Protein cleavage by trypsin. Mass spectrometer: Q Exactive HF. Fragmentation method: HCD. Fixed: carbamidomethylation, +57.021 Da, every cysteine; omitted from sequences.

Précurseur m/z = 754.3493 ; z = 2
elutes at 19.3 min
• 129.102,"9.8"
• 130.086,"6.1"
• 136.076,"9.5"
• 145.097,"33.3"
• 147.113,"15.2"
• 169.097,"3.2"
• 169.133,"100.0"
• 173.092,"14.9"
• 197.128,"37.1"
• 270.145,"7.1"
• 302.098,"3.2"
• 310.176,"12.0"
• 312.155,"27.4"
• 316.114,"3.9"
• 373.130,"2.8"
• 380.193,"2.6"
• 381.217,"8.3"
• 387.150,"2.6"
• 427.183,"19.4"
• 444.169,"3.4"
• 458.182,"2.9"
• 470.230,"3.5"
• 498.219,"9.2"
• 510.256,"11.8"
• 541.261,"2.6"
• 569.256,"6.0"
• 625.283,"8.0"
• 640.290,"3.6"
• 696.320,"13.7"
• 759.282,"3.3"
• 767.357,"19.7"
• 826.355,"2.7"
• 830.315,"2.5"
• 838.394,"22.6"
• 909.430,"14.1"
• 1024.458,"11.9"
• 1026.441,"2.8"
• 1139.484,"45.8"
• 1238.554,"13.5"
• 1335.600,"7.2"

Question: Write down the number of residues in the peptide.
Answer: Residue count: 15.

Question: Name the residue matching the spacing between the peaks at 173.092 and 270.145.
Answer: Gap of 97.053 observed, consistent with residue mass 97.053 for proline (P).

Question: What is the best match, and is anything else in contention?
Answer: TAPVDDAAAADEAYK (firm)

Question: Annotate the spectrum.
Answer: y1 = 147.113 | y2 = 310.176 | y3 = 381.217 | y4 = 510.256 | y5 = 625.283 | y6 = 696.320 | y7 = 767.357 | y8 = 838.394 | y9 = 909.430 | y10 = 1024.458 | y11 = 1139.484 | y12 = 1238.554 | y13 = 1335.600 | b2 = 173.092 | b3 = 270.145 | y1-H2O = 129.102 | y1-NH3 = 130.086 | a2 = 145.097 | internal AP = 169.097 | internal PV-CO = 169.133 | internal PV = 197.128 | internal DDA = 302.098 | internal PVD = 312.155 | internal ADE = 316.114 | internal AADE = 387.150 | internal PVDD = 427.183 | internal PVDDA = 498.219 | internal PVDDAA = 569.256 | imm. Y = 136.076

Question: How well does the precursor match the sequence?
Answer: Calc. m/z 754.3492, error +0.2 ppm.